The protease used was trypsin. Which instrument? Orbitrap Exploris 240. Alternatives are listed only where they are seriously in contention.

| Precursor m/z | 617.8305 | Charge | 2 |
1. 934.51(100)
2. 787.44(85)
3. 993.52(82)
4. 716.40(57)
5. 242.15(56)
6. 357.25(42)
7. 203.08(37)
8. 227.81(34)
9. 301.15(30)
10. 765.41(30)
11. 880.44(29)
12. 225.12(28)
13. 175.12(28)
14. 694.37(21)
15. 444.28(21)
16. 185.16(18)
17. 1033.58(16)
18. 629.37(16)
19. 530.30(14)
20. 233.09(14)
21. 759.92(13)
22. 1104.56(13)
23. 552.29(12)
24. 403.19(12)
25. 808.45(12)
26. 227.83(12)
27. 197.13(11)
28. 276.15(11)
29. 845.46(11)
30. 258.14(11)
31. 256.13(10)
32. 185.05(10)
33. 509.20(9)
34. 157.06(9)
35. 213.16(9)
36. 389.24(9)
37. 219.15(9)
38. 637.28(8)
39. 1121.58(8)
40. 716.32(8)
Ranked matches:
1. SNVFASVNQLR (secure)
Mods: none | Calculated monoisotopic mass: 1233.6466 Da | Intensity explained: 38% | Cleavages seen: 7 of 10 | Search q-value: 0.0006 | Order not shown by the fragments: S1-N2, N8-L10
Ion assignments:
1. 934.51(100) "y(8)"
2. 787.44(85) "y(7)"
3. 993.52(82) "n/a"
4. 716.40(57) "y(6)"
5. 242.15(56) "n/a"
6. 357.25(42) "n/a"
7. 203.08(37) "n/a"
8. 227.81(34) "n/a"
9. 301.15(30) "b(3)"
10. 765.41(30) "n/a"
11. 880.44(29) "n/a"
12. 225.12(28) "n/a"
13. 175.12(28) "y(1)"
14. 694.37(21) "n/a"
15. 444.28(21) "n/a"
16. 185.16(18) "n/a"
17. 1033.58(16) "y(9)"
18. 629.37(16) "y(5)"
19. 530.30(14) "y(4)"
20. 233.09(14) "n/a"
21. 759.92(13) "n/a"
22. 1104.56(13) "n/a"
23. 552.29(12) "n/a"
24. 403.19(12) "n/a"
25. 808.45(12) "n/a"
26. 227.83(12) "n/a"
27. 197.13(11) "n/a"
28. 276.15(11) "n/a"
29. 845.46(11) "n/a"
30. 258.14(11) "int(ASV)"
31. 256.13(10) "n/a"
32. 185.05(10) "b(2)-NH3"
33. 509.20(9) "n/a"
34. 157.06(9) "n/a"
35. 213.16(9) "n/a"
36. 389.24(9) "n/a"
37. 219.15(9) "n/a"
38. 637.28(8) "n/a"
39. 1121.58(8) "n/a"
40. 716.32(8) "n/a"